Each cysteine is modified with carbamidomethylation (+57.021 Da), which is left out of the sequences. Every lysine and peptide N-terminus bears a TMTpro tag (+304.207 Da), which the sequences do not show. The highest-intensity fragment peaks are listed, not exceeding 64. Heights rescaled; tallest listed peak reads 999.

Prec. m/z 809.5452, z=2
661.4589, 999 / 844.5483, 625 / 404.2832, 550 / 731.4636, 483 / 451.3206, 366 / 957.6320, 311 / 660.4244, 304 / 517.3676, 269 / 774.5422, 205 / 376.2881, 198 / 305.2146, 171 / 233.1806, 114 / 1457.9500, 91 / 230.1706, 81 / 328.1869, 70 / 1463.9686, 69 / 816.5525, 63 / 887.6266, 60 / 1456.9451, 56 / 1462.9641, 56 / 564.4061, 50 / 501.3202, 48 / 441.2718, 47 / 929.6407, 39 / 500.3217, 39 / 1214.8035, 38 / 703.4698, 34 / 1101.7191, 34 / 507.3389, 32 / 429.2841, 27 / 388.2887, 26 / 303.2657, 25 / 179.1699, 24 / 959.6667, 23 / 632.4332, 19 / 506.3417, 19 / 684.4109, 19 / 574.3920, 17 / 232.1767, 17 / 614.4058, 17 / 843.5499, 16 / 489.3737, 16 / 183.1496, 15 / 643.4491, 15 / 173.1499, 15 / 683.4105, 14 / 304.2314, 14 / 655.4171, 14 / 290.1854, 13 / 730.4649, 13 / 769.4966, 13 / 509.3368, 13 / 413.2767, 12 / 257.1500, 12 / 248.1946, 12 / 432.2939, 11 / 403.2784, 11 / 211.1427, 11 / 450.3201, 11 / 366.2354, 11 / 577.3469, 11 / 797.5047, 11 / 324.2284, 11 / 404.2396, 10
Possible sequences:
1) VLE(me)ALLPLK (prob. 90%)
Mods: methylation on E3 | Elemental formula: C65[13C]14H138N12[15N]4O18 | Calculated mass: 1617.0726 Da | Precursor error: +2.0 ppm | Explained intensity: 83% | Backbone bonds with an ion: 8 of 8 | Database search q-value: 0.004 | From protein: Fatty acid synthase (FASN, P49327) | Location: 2383-2391 | Taxon: Homo sapiens
Peak annotations:
661.4589  y_3
844.5483  b_5
404.2832  b_1
731.4636  b_4
451.3206  y_1
957.6320  b_6
660.4244  b_3
517.3676  b_2
774.5422  y_4
376.2881  a_1
305.2146  tag ion
328.1869  int(LE(me)A)
816.5525  a_5
887.6266  y_5
564.4061  y_2
441.2718  int(LE(me)AL)
929.6407  a_6
1214.8035  y_8
703.4698  a_4
1101.7191  y_7
632.4332  a_3
489.3737  a_2
183.1496  int(LP-CO)
643.4491  y_3-H2O
257.1500  int(LE(me))
211.1427  int(LP)
324.2284  int(LLP)

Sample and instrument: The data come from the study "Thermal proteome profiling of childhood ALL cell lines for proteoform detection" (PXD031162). The sample was taken from Homo sapiens. Recorded for this sample: material: cells; health: childhood B cell precursor acute lymphoblastic leukemia; extract: soluble protein after heat treatment; fraction: 56. The enzyme used for digestion was trypsin. Setup: Q Exactive HF, HCD.